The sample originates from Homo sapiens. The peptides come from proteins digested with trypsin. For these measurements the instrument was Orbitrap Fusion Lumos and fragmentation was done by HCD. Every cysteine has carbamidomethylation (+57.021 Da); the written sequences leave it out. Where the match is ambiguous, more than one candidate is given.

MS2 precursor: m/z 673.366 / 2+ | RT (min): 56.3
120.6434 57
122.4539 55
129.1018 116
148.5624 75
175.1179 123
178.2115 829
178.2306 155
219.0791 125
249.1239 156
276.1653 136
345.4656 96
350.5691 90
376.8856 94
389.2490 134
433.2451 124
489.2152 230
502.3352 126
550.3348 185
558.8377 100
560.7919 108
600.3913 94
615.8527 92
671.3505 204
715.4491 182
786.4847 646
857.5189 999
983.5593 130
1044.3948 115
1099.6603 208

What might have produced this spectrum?
DMK[GG]AANVLITR
Reliability: 99%
Not ruled out: none

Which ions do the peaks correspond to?
857.5189 -> y8+, 786.4847 -> y7+, 489.2152 -> b3+, 1099.6603 -> y9+, 550.3348 -> y9++, 715.4491 -> y6+, 276.1653 -> y2+, 389.2490 -> y3+, 502.3352 -> y4+, 219.0791 -> a2+, 175.1179 -> y1+, 615.8527 -> y10++

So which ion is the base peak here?
The ion at m/z 857.5189 is y8+, corresponding to the last 8 residues (AANVLITR), charge 1+.

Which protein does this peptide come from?
Cyclin-dependent kinase 9 (CDK9, P50750), residues 149 to 159.